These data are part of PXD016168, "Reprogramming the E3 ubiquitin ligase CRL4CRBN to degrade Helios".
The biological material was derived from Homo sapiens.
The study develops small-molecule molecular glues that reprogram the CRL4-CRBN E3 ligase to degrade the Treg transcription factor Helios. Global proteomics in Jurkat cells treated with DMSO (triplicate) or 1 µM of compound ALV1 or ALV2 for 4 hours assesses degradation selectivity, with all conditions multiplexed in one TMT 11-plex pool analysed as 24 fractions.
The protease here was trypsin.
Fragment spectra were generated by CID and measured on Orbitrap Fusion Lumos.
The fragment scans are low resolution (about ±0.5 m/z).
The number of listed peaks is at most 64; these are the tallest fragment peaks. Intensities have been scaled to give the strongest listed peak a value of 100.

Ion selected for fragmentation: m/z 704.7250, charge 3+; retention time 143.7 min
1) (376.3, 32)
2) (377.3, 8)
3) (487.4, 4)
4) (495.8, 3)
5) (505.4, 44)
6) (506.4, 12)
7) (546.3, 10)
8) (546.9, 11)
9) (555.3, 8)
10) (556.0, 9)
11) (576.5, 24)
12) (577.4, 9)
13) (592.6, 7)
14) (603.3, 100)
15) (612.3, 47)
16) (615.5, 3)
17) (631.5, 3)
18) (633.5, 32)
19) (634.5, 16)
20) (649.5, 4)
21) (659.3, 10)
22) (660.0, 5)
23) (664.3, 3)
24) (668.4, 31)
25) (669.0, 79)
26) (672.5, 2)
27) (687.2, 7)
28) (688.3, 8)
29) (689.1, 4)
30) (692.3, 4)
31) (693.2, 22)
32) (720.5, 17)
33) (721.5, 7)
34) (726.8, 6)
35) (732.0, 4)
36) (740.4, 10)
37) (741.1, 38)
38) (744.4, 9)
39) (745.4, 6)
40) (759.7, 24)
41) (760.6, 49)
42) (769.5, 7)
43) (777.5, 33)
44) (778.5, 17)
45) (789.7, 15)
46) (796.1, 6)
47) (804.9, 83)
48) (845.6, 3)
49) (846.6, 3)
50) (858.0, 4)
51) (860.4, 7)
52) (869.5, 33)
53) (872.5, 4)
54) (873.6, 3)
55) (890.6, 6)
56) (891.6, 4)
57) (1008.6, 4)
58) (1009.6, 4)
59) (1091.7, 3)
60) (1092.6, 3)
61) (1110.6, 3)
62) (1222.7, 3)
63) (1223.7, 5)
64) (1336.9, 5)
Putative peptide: [+229.1629]-SNAEITYTLLGSGAEK[+229.1629] (99%)
Modified residues: a TMT 6/10/11-plex tag on the N-terminus and a TMT 6/10/11-plex tag on K16; Formula: C87[13C]8H156N20[15N]2O31; Calculated mass: 2111.1516 Da; Mass error: +0.7 ppm; Backbone bonds with an ion: 12 of 15; From protein: Protocadherin Fat 1 (FAT1, Q14517); Residues: 3054-3069; Organism: Homo sapiens; Measured neutral mass: 2111.153 Da; Residues the ladder does not order: S1-E4
Fragment matches:
376.3,y1 +K[+229.1629]
505.4,y2 +E
576.5,y3 +A
633.5,y4 +G
720.5,y5 +S
777.5,y6 +G
890.6,y7 +L
631.5,b4
744.4,b5 +I
845.6,b6 +T
1008.6,b7 +Y
555.3,b8++ +T
1222.7,b9 +L
612.3,b9++
668.4,b10++ +L
740.4,b12++ +GS
487.4,y2-H2O
615.5,y4-H2O
872.5,y7-H2O
1091.7,b8-H2O
1092.6,b8-NH3
546.3,b8-H2O++
659.3,b10-H2O++
377.3,y1 M+1
506.4,y2 M+1
577.4,y3 M+1
721.5,y5 M+1
745.4,b5 M+1
778.5,y6 M+1
891.6,y7 M+1